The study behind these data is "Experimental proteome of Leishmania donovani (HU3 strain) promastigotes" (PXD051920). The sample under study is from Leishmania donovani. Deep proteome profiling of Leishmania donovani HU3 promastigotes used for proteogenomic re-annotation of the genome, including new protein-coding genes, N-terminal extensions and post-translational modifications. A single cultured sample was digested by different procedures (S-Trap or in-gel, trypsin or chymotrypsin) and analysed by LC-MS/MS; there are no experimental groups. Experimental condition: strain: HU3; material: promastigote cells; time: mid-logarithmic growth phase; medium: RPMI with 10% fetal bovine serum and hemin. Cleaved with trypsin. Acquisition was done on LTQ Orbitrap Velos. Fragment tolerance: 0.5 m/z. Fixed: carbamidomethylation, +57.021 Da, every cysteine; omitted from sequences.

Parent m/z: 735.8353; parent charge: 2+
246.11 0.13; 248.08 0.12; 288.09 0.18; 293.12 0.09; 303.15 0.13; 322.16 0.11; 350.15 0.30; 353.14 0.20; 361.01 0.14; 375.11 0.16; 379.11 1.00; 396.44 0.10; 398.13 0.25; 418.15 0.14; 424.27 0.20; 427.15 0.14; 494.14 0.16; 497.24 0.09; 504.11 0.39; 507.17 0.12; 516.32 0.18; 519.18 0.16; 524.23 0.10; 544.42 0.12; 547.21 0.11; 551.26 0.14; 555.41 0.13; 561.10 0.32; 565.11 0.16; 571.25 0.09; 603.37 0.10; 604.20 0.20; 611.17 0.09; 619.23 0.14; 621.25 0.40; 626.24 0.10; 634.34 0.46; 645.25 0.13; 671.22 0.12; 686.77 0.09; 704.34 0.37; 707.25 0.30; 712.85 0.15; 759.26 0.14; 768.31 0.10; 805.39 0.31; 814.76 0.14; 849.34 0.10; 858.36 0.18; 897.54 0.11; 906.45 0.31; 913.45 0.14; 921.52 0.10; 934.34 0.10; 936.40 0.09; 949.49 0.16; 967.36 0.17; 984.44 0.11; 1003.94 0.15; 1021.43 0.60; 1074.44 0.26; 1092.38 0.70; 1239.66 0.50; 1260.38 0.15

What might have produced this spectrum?
CAFADTTTVEEAR
Confidence in the match: firm, 99%

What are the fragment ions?
246.11 = y2, 361.01 = b3-H2O, 375.11 = y3, 379.11 = b3, 504.11 = y4, 547.21 = b5-H2O or y10++, 565.11 = b5, 603.37 = y5, 704.34 = y6, 805.39 = y7, 906.45 = y8, 967.36 = b9, 1021.43 = y9, 1074.44 = y10-H2O, 1092.38 = y10, 1239.66 = y11

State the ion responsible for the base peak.
That peak, m/z 379.11, is b3: the first 3 residues (CAF), charge 1+.

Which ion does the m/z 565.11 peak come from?
The signal at m/z 565.11 is annotated b5: the first 5 residues (CAFAD), charge 1+.